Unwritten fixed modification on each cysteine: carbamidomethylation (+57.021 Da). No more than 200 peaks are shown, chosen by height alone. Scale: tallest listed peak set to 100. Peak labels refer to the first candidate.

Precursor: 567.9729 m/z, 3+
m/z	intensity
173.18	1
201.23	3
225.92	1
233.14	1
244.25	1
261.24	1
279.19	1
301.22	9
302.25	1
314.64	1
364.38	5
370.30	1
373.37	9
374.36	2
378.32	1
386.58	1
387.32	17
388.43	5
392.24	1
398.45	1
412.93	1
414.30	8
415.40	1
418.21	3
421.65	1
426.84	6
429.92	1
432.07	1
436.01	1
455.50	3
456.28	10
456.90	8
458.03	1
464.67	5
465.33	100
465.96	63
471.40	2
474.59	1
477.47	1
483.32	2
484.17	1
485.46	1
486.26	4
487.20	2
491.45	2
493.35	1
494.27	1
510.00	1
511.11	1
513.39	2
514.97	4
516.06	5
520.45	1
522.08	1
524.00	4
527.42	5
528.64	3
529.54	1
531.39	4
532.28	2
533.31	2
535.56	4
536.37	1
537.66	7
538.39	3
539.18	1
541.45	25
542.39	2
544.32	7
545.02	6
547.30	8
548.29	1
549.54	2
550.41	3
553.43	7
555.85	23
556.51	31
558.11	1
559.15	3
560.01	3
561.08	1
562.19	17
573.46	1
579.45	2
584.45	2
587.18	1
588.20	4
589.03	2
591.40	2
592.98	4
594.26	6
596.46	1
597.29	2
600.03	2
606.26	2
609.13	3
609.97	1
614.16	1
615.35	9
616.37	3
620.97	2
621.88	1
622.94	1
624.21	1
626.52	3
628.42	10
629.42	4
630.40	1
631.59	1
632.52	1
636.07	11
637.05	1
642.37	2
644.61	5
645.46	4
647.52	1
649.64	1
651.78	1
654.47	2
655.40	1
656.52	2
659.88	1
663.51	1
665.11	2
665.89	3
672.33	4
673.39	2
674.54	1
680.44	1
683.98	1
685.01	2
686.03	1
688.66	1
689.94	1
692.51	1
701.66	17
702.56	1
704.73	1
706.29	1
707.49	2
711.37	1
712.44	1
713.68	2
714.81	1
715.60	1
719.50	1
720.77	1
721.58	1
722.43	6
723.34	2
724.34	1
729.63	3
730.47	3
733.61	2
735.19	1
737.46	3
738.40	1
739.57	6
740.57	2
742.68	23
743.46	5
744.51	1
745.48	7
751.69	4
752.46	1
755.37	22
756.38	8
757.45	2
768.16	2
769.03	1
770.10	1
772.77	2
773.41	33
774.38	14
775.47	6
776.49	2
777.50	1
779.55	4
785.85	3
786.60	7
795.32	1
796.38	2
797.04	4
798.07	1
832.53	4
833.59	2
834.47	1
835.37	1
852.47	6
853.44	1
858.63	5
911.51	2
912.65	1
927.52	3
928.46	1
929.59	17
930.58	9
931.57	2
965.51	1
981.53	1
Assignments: 201.23 -> b2, 301.22 -> y3, 387.32 -> b8^2, 414.30 -> y4, 415.40 -> y4 iso1, 465.33 -> y9^2, 486.26 -> b5, 527.42 -> y5, 544.32 -> y11^2, 562.19 -> prec-H2O^3, 615.35 -> b6, 616.37 -> b6 iso1, 628.42 -> y6, 629.42 -> y6 iso1, 636.07 -> b13-H2O^2, 672.33 -> b7, 673.39 -> b7 iso1, 701.66 -> b14^2, 755.37 -> b8-H2O, 756.38 -> b8-H2O iso1, 773.41 -> b8, 774.38 -> b8 iso1, 832.53 -> y8, 833.59 -> y8 iso1, 852.47 -> b9-H2O, 853.44 -> b9-H2O iso1, 927.52 -> b10, 928.46 -> b10 iso1, 929.59 -> y9, 930.58 -> y9 iso1
Peptide: LSGDLEGTPGFTIIGPK, 99%
Mods: none | Elemental formula: C77H124N18O25 | Intensity explained: 40% | Backbone bonds with an ion: 11 of 16 | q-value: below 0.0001

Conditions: Organism: Eubacterium limosum. Protease: trypsin. Instrument for these spectra: Orbitrap Fusion. MS2 resolution: low (0.5 m/z tolerance).